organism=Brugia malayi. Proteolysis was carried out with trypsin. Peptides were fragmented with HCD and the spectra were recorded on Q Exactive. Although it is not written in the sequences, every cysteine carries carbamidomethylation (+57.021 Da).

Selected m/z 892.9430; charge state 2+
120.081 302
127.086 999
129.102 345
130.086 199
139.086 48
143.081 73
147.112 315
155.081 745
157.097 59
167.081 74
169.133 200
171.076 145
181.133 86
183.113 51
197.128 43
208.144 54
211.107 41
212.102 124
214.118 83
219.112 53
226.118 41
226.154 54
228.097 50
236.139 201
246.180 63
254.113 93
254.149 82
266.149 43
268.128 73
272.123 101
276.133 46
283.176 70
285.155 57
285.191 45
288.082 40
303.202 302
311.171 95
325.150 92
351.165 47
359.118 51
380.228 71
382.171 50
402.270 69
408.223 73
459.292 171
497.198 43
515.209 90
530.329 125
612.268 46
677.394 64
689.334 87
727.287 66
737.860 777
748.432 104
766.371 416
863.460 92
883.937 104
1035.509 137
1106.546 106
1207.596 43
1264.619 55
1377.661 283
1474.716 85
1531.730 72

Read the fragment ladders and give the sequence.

Precursor (2+) at m/z 892.9430: neutral mass 1783.871 Da.

y series, C-terminal end first, starting from the mass of water plus a proton (19.018):
y1 147.112: +128.094 = K
y2 246.180: +99.068 = V
y3 303.202: +57.022 = G
y4 402.270: +99.068 = V
y5 459.292: +57.022 = G
y6 530.329: +71.037 = A
y7 677.394: +147.065 = F
y8 748.432: +71.038 = A
y9 863.460: +115.028 = D
y11 1035.509: +172.049 = a gap that may be D + G (this step gives no order)
y12 1106.546: +71.037 = A
y13 1207.596: +101.050 = T
y14 1264.619: +57.023 = G
y15 1377.661: +113.042 = P(+15.99)
y16 1474.716: +97.055 = P
y17 1531.730: +57.014 = G
From the last y ion to the intact peptide (MH+): 253.15 = a gap that may be P + R (this step gives no order)

b ladder (N-terminus first), start = proton (1.007):
b2 155.081: +154.074 = a gap that may be G + P (this step gives no order)
b3 254.149: +99.068 = V
b4 311.171: +57.022 = G
b5 408.223: +97.052 = P

Together the steps give <154.074>VGPP[Oxidation]GTA<172.049>DAFAGVGVK, with each open stretch written as its mass.

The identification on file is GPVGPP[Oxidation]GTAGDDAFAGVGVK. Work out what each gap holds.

GP weighs 154.074, for the gap of 154.074.
GD weighs 172.048, for the gap of 172.049.
Calculated mass 1783.874 Da; observed 1783.871 Da.

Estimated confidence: 0.90
Peaks accounted for: 147.112 = y1+; 246.180 = y2+; 303.202 = y3+; 402.270 = y4+; 459.292 = y5+; 530.329 = y6+; 677.394 = y7+; 748.432 = y8+; 863.460 = y9+; 1035.509 = y11+; 1106.546 = y12+; 1207.596 = y13+; 1264.619 = y14+; 1377.661 = y15+; 689.334 = y15++; 1474.716 = y16+; 737.860 = y16++; 1531.730 = y17+; 766.371 = y17++; 155.081 = b2+; 254.149 = b3+; 311.171 = b4+; 408.223 = b5+; 129.102 = y1-H2O+; 130.086 = y1-NH3+; 285.191 = y3-H2O+; 236.139 = b3-H2O+; 127.086 = a2+; 226.154 = a3+; 283.176 = a4+; 380.228 = a5+; 883.937 = prec-H2O++; 143.081 = P[Oxidation]G-CO internal; 157.097 = VG internal; 169.133 = PV-CO internal; 171.076 = P[Oxidation]G internal; 183.113 = PP[Oxidation]-CO internal; 197.128 = PV internal; 211.107 = PP[Oxidation] internal; 214.118 = GVG internal; 219.112 = AF internal; 254.113 = P[Oxidation]GT-H2O internal; 268.128 = GPP[Oxidation] internal; 272.123 = P[Oxidation]GT internal; 276.133 = FAG internal; 285.155 = AGVG internal; 288.082 = GDD internal; 325.150 = GPP[Oxidation]G internal; 359.118 = AGDD internal; 515.209 = P[Oxidation]GTAGD internal; 120.081 = imm F